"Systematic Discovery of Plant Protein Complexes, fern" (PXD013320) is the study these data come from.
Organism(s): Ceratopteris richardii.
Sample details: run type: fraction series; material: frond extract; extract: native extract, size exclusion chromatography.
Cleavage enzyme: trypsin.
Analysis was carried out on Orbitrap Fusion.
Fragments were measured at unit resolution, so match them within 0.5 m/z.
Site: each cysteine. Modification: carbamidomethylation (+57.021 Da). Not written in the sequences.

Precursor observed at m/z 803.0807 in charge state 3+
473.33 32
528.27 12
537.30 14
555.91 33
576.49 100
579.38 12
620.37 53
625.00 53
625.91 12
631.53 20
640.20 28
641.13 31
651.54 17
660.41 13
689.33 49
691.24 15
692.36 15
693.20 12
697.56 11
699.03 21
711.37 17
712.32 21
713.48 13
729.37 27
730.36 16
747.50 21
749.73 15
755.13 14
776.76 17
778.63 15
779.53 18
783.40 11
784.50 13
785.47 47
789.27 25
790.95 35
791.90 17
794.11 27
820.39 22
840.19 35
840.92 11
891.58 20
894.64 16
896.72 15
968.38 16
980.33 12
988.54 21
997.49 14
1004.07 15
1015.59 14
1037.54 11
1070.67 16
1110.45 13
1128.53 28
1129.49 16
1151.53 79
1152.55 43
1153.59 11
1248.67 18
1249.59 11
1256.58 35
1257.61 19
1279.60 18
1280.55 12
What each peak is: 473.33 (y4), 620.37 (y5 +F), 691.24 (y6 +A), 820.39 (y7 +E), 891.58 (y8 +A), 1151.53 (y10 +PY), 576.49 (y10++), 1279.60 (y11 +Q), 747.50 (y13++ +TI), 783.40 (y14++ +A), 840.19 (y15++ +N), 896.72 (y16++ +I), 1004.07 (y18++ +TN), 729.37 (b7), 1015.59 (b10 +NAT), 1128.53 (b11 +I), 1256.58 (b12 +Q), 894.64 (b17++), 711.37 (b7-H2O), 712.32 (b7-NH3), 997.49 (b10-H2O), 555.91 (b11-H2O++), 785.47 (b15-H2O++), 730.36 (b7 iso1), 1129.49 (b11 iso1), 1152.55 (y10 iso1), 1257.61 (b12 iso1), 1280.55 (y11 iso1)
Top candidate: VDSVTNINATIQPYAEAFGLQR
Confidence: 0.99
Next best: none close
Mods: none; Chemical formula: C106H167N29O35; Calculated monoisotopic mass: 2406.2179 Da; Precursor mass error: +1.0 ppm; Protein: Chlorophyll a-b binding protein, chloroplastic (KP509_05G075200, A0A8T2UV76); Protein's organism: Ceratopteris richardii; Observed mass: 2406.220 Da; Residues whose order the peaks leave open: V1-V4, T5-N6, P13-Y14, G19-R22